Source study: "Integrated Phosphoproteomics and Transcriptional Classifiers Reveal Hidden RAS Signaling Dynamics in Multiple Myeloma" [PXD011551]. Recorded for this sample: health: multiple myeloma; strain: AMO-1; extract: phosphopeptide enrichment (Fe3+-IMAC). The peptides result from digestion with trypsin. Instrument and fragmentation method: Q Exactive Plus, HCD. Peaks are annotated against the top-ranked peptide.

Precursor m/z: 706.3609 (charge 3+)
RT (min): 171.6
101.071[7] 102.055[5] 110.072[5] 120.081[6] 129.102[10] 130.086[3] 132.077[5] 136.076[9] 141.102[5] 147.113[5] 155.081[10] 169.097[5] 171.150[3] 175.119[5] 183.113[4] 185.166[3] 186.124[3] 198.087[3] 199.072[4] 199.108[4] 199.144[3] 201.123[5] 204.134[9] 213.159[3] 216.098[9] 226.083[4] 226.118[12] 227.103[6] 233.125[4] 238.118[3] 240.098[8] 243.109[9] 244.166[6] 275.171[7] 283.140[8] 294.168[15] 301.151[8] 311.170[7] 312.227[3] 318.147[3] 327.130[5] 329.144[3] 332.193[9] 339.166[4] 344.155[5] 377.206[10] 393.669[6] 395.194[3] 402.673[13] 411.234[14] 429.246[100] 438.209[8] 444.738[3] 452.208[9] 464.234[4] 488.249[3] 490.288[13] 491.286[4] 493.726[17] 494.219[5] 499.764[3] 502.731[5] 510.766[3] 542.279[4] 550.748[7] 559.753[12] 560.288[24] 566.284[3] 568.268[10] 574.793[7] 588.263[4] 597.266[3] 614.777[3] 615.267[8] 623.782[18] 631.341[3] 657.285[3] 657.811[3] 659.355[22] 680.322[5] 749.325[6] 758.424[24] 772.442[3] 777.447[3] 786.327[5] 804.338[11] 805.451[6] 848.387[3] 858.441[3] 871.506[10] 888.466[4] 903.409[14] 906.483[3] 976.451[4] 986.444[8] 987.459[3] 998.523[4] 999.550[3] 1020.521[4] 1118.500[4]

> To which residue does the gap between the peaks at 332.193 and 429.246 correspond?
That is a gap of 97.053, so it matches proline (P) (residue mass 97.053).

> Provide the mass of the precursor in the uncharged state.
With 1.00728 as the proton mass, (m/z − 1.00728) × 3 = 2116.061 Da.

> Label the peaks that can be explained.
y1 = 147.113 | y2 = 204.134 | y3 = 275.171 | y4 = 332.193 | y5 = 429.246 | y6 = 560.288 | y7 = 659.355 | y8 = 758.424 | y9 = 871.506 | b2 = 294.168 | b4 = 588.263 | b6 = 804.338 | b6++ = 402.673 | b7 = 903.409 | b7++ = 452.208 | b8++ = 502.731 | b9 = 1118.500 | b9++ = 559.753 | b10++ = 623.782 | b11++ = 680.322 | y1-H2O = 129.102 | y1-NH3 = 130.086 | y2-H2O = 186.124 | b3-H3PO4 = 377.206 | b4-H3PO4 = 490.288 | b5-H2O = 657.285 | b5-H2O++ = 329.144 | b6-H2O = 786.327 | b6-H2O++ = 393.669 | b8-H3PO4 = 906.483 | b8-H2O = 986.444 | b8-H2O++ = 493.726 | b8-NH3++ = 494.219 | b9-H3PO4 = 1020.521 | b9-H3PO4++ = 510.766 | b9-H2O++ = 550.748 | b10-H3PO4++ = 574.793 | b10-H2O++ = 614.777 | b10-NH3++ = 615.267 | b11-H3PO4++ = 631.341 | internal PG = 155.081 | internal VV-CO = 171.150 | internal LS-H2O = 183.113 | internal LV-CO = 185.166 | internal TN-H2O = 198.087 | internal VV = 199.144 | internal LS = 201.123 | internal LV = 213.159 | internal TN = 216.098 | internal PGA = 226.118 | internal NQ = 243.109 | internal PGAG = 283.140 | internal LVV = 312.227 | internal TNQ = 344.155 | immonium Q = 101.071 | immonium E = 102.055 | immonium H = 110.072

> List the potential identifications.
RHT(+79.97)LSEVTNQLVVMPGAGK
Posterior probability: 98%

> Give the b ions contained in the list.
b2, b4, b6, b7, b8, b9, b10 and b11.

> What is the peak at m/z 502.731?
The ion b8++ accounts for m/z 502.731: the first 8 residues (RHTLSEVT), charge 2+.

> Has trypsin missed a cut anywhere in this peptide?
1, C-terminal to R1.

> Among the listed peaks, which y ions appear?
y1, y2, y3, y4, y5, y6, y7, y8 and y9.